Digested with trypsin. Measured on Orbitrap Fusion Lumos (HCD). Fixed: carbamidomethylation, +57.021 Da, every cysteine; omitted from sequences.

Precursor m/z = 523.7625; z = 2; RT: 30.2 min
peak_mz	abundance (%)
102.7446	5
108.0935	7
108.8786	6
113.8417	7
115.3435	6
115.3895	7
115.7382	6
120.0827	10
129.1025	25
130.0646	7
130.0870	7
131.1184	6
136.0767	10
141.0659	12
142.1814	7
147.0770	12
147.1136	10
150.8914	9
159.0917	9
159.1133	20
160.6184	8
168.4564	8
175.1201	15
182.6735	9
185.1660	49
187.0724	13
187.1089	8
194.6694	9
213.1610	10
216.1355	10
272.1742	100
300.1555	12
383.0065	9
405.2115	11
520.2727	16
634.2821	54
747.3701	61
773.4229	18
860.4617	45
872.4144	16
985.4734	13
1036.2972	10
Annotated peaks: y1 (175.1201), y3 (405.2115), y5 (634.2821), y6 (747.3701), y7 (860.4617), b2 (187.0724), b3 (300.1555), b8 (872.4144)
Potential peptides:
1) GQ(+0.98)IINDETR 98%
PTMs: deamidation on Q2 | Formula: C42H71N13O18 | Error: +6.2 ppm | Share of listed intensity explained: 33% | Cleavages seen: 5 of 8 | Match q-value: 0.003 | Neutral mass: 1045.510 Da | Order not fixed by the main ion series: G1-Q2, N5-D6, E7-T8